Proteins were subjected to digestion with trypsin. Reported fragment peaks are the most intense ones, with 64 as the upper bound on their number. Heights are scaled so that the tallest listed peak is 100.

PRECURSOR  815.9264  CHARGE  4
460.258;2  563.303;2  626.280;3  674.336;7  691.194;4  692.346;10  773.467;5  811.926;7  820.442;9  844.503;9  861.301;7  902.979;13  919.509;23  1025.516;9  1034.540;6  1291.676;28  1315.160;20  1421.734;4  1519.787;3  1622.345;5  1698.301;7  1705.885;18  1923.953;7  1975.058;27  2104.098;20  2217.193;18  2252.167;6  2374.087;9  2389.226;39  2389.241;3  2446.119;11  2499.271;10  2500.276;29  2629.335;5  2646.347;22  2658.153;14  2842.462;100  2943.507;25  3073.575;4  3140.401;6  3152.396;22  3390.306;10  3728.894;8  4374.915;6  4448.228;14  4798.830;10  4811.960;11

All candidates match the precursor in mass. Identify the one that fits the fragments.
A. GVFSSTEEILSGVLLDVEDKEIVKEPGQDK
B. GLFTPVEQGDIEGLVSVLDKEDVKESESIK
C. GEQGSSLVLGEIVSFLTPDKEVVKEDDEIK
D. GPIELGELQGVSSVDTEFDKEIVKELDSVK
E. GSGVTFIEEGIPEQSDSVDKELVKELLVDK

GLFTPVEQGDIEGLVSVLDKEDVKESESIK, option B. b and y ion matches: 0 for A, 18 for B, 0 for C, 0 for D and 1 for E.

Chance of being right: 0.99
Peak identities:
460.258	y8²⁺
563.303	y5
626.280	PVEQGD internal
674.336	y6-H2O
692.346	y6
820.442	y7
902.979	y16²⁺
919.509	y8
1034.540	y9
1291.676	y11
1315.160	y24-NH3²⁺
1421.734	y26²⁺
1519.787	y13
1705.885	y15
1975.058	y18
2104.098	y19
2217.193	y20
2389.241	y22
2499.271	y23-H2O
2500.276	y23-NH3
2646.347	y24
2842.462	y26
2943.507	y27